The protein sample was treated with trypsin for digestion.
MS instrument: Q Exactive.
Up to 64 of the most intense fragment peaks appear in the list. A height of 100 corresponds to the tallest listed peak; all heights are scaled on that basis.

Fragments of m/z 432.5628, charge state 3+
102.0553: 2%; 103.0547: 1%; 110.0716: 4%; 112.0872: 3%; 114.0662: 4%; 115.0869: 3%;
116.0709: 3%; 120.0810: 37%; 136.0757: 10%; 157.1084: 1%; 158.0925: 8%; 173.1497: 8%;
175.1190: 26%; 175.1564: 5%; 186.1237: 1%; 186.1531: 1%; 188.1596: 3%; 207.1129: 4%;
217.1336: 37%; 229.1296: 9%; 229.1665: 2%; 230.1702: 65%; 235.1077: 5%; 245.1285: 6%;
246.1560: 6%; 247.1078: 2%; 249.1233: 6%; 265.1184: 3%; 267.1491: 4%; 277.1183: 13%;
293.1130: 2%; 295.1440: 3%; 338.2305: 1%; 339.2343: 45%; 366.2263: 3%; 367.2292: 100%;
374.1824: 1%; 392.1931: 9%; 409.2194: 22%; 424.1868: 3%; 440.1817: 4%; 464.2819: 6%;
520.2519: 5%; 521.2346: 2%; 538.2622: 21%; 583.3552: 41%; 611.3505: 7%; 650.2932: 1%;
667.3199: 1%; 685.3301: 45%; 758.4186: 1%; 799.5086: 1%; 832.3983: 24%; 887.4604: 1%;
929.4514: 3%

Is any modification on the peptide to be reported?
Yes. On the peptide: a TMT 6/10/11-plex tag on the N-terminus.

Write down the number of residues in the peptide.
Residues: 8.

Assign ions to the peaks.
102.0553 imm E
110.0716 imm H
112.0872 imm R-NH3
120.0810 imm F
136.0757 imm Y
157.1084 y1-H2O
158.0925 y1-NH3
175.1190 y1
207.1129 int. YA-CO
217.1336 int. PF-CO
229.1296 y2-NH3
230.1702 whole tag
235.1077 int. YA
245.1285 int. PF
246.1560 y2
249.1233 int. FE-CO
265.1184 int. EY-CO
267.1491 int. FF-CO
277.1183 int. FE
293.1130 int. EY
295.1440 int. FF
339.2343 a1
367.2292 b1
392.1931 y3-NH3
409.2194 y3
424.1868 int. FFE
440.1817 int. FEY
464.2819 b2
520.2519 y4-H2O
521.2346 y4-NH3
538.2622 y4
583.3552 a3
611.3505 b3
667.3199 y5-H2O
685.3301 y5
758.4186 b4
832.3983 y6
887.4604 b5
929.4514 y7

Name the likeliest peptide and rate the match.
[TMT6plex]-HPFFEYAR (0.99)

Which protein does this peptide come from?
NERD domain-containing protein (SAMEA1531725_02478, A0AAJ4YZ26), residues 104 to 111 (other genes whose proteins hold it: 12).

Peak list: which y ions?
y1, y2, y3, y4, y5, y6 and y7.

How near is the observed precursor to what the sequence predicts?
The calculated value is m/z 432.5627, and the resulting error is +0.3 ppm.